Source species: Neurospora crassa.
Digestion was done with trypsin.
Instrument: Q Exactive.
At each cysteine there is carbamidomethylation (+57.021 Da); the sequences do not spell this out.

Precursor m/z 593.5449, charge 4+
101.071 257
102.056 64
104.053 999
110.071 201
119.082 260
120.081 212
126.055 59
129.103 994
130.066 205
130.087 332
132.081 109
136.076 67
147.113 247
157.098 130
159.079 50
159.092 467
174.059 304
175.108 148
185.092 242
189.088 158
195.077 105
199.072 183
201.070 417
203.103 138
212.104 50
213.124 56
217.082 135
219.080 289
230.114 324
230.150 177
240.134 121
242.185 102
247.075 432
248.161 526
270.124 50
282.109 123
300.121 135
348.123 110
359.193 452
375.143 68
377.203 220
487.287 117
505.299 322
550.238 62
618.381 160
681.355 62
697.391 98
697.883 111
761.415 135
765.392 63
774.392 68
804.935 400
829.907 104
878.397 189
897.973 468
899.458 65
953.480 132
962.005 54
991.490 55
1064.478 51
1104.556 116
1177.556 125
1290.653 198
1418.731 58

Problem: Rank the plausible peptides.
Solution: MDTTQWSQTRFEEIIKETK (confident)

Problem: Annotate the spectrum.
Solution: 101.07 = imm. Q, 102.06 = imm. E, 104.05 = imm. M, 120.08 = imm. F, 129.10 = y1-H2O, 130.09 = y1-NH3, 147.11 = y1, 159.09 = imm. W, 175.11 = int TT-CO, 185.09 = int TT-H2O, 189.09 = int DT-CO, 199.07 = int DT-H2O, 203.10 = int TT, 212.10 = int TQ-H2O, 217.08 = int DT, 219.08 = a2, 230.11 = int TQ, 230.15 = y2-H2O, 242.19 = int IK, 247.08 = b2, 248.16 = y2, 348.12 = b3, 359.19 = y3-H2O, 377.20 = y3, 487.29 = y4-H2O, 505.30 = y4, 618.38 = y5, 697.39 = y11²⁺, 761.42 = y12²⁺, 804.94 = y13²⁺, 897.97 = y14²⁺, 962.01 = y15²⁺